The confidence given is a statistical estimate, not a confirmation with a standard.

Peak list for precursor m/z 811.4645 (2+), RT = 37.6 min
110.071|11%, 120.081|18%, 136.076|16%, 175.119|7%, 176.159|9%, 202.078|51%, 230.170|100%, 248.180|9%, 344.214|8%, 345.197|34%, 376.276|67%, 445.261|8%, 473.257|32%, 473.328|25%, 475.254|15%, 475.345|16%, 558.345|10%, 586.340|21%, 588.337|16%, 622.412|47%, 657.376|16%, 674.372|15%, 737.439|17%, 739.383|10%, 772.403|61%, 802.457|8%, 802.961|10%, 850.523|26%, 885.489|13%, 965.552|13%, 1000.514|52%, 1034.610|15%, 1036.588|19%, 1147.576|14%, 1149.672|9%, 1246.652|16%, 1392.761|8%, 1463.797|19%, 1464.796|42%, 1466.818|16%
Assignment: [TMT6plex]-DQLADIDFVK[TMT6plex]
Certainty: 99%
Formula: C68[13C]8H122N14[15N]2O22; Theoretical neutral mass: 1620.9129 Da; Explained intensity: 70%; Bond coverage: 9 of 9; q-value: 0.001; Measured neutral mass: 1620.914 Da; Residues the ladder does not order: none
Peak labels: cleaved tag (230.17), y1 (376.28), b5 (772.40), b7 (1000.51), y3 (622.41), b1 (345.20), b2 (473.26), y5 (850.52), b3 (586.34), y7 (1036.59), Imm-F (120.08), y4 (737.44), b4 (657.38), y2 (475.35), b9 (1246.65), internal-IDFV (475.25), b8 (1147.58), b6 (885.49), y6 (965.55), a3 (558.35), precursor-H2O(2+) 13C (802.96), y8 (1149.67), precursor-H2O(2+) (802.46), a2 (445.26)

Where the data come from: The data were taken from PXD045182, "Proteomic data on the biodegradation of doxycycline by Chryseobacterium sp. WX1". Sample origin: Chryseobacterium sp. P567. Conditions of this sample: strain: WX1; material: cells; time: 24 h; medium: doxycycline degradation medium. The proteins had been digested by trypsin. Fragmentation: HCD; instrument: Orbitrap Exploris 480.